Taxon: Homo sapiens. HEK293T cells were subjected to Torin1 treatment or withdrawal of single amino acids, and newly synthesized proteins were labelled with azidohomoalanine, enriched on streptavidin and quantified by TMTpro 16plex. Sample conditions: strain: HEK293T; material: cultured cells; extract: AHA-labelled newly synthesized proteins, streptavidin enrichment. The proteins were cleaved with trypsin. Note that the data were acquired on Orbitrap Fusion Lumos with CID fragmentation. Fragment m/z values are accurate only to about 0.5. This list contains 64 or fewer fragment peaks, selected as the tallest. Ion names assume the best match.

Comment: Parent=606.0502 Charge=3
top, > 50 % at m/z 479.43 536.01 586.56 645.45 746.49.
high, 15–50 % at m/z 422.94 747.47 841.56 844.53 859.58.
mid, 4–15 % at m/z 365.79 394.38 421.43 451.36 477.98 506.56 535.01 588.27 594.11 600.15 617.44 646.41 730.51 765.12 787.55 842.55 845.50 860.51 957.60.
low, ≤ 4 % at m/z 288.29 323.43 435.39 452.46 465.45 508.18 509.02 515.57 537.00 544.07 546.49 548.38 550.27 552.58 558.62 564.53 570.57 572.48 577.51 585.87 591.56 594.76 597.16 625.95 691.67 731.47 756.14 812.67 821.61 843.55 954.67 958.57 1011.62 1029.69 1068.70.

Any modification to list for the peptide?
Yes, the peptide is modified: a TMTpro tag on the N-terminus.

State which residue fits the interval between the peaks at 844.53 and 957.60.
The gap amounts to 113.07; the matching residue is leucine or isoleucine (L/I) at residue mass 113.08.

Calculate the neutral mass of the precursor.
Subtract 1.00728 from the m/z and multiply the result by 3: 1815.129 Da.

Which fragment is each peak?
* 586.56 = b10^2
* 479.43 = b8^2
* 536.01 = b9^2
* 746.49 = y6
* 645.45 = y5
* 422.94 = b7^2
* 844.53 = b7
* 859.58 = y7
* 841.56 = y7-H2O
* 747.47 = y6 13C
* 394.38 = b6^2
* 617.44 = b4
* 535.01 = y10-H2O^2
* 646.41 = y5 13C
* 600.15 = precursor-H2O^3
* 860.51 = y7 13C
* 730.51 = b5
* 957.60 = b8
* 845.50 = b7 13C
* 765.12 = b13^2
* 787.55 = b6
* 1068.70 = y10-H2O
* 821.61 = b14^2
* 544.07 = y10^2
* 515.57 = y9^2
* 435.39 = y3
* 546.49 = b3
* 1011.62 = y9-H2O
* 958.57 = b8 13C
* 548.38 = y4
* 731.47 = b5 13C
* 1029.69 = y9
* 288.29 = y2

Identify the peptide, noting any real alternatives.
(tmtpro)-IAGALGGLLTPLFLR
Match confidence: 99%

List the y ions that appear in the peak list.
y2, y3, y4, y5, y6, y7, y9 and y10.

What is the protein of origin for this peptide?
Transmembrane protein 161A (TMEM161A, Q9NX61), residues 434 to 448.

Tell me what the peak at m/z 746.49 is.
The annotation at m/z 746.49 is y6, which stands for the last 6 residues (TPLFLR), charge 1+.